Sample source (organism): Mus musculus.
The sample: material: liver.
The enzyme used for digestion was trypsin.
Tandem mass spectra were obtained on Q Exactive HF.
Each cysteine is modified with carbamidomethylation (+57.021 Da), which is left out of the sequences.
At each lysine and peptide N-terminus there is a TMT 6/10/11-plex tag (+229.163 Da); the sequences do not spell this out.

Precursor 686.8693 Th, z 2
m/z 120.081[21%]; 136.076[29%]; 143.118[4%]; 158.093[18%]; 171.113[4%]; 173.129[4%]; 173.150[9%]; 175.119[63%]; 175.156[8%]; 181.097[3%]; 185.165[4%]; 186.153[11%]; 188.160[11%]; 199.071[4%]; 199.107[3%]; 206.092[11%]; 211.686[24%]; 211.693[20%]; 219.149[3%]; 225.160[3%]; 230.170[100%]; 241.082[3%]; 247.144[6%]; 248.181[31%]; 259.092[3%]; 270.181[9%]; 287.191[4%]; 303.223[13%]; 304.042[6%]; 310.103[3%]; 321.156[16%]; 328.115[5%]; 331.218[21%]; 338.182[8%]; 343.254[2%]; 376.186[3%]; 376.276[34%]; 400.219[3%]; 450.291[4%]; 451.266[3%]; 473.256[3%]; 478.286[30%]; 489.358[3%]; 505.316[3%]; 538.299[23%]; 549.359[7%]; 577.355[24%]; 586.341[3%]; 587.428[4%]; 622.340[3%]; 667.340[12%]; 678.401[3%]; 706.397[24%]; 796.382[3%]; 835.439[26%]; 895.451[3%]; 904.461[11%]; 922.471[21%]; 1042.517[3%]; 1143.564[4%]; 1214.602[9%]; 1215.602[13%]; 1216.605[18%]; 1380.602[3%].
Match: TFVEESIYR - 99%
Mods: only the fixed ones | Observed mass: 1371.724 Da
Fragment assignments:
175.119  y1
338.182  y2
451.266  y3
538.299  y4
667.340  y5
796.382  y6
895.451  y7
1042.517  y8
331.218  b1
478.286  b2
577.355  b3
706.397  b4
835.439  b5
922.471  b6
158.093  y1-NH3
321.156  y2-NH3
904.461  b6-H2O
303.223  a1
450.291  a2
549.359  a3
678.401  a4
219.149  internal FV-CO
241.082  internal EE-H2O
247.144  internal FV
259.092  internal EE
376.186  internal FVE
120.081  immonium F
136.076  immonium Y
230.170  tag ion